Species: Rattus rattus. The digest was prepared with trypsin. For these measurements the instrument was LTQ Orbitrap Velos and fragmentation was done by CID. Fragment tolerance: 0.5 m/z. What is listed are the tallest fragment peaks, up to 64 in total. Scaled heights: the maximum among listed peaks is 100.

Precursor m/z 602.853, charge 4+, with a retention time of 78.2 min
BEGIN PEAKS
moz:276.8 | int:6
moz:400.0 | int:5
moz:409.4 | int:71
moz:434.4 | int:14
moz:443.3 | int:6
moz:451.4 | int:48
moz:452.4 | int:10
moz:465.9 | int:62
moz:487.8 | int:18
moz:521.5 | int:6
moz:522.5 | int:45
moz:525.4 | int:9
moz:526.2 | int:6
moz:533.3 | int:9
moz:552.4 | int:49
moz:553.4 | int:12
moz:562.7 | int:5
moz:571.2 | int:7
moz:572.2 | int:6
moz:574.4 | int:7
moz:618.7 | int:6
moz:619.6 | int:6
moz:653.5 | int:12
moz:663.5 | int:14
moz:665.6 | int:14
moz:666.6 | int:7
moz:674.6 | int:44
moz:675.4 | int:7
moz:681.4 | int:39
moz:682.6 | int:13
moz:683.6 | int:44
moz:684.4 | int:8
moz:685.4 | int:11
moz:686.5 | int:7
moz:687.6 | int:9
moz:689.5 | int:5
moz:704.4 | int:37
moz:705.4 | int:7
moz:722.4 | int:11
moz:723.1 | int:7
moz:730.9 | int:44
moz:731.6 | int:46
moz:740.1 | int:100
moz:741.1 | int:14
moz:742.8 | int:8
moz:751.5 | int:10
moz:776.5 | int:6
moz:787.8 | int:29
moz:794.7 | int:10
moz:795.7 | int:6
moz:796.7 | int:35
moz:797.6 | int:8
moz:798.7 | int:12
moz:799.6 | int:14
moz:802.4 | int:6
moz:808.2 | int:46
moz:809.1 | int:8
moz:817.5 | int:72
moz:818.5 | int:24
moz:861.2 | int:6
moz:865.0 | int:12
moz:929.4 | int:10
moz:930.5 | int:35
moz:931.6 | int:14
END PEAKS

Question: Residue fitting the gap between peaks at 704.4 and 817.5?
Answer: Observed difference: 113.1. Matching residue: leucine or isoleucine (L/I). Residue mass: 113.1.

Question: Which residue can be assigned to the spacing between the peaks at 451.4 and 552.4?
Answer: Peak-to-peak difference 101.0; matches threonine (T), residue mass 101.0.

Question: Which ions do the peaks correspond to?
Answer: 740.1 is y10²⁺ | 817.5 is b5 | 552.4 is y2 | 451.4 is y1 | 808.2 is b12²⁺ | 683.6 is y9²⁺ | 681.4 is y3 | 704.4 is b4 | 796.7 is y11²⁺ | 930.5 is b6 | 818.5 is b5+i | 434.4 is b1 or y1-NH3 | 663.5 is y3-H2O | 931.6 is b6+i | 682.6 is y3+i | 553.4 is y2+i | 794.7 is y4 | 751.5 is b11²⁺ | 452.4 is y1+i | 533.3 is b2 | 687.6 is b10²⁺ | 705.4 is b4+i | 776.5 is y4-H2O | 795.7 is y4+i | 276.8 is y2²⁺

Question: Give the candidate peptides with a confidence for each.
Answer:
* [+304.2054]-EVGNLLLENSQLLETK[+304.2054] - secure, 99%

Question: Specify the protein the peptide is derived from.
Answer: C-Jun-amino-terminal kinase-interacting protein 3 (Mapk8ip3, E9PSK7, Rattus norvegicus), residues 414 to 429.

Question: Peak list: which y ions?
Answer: y1, y2, y3, y4, y9, y10 and y11.

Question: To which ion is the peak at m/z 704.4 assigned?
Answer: mz=704.4; ion=b4; description=the first 4 residues (EVGN), charge 1+

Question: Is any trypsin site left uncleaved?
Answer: Missed sites: 0.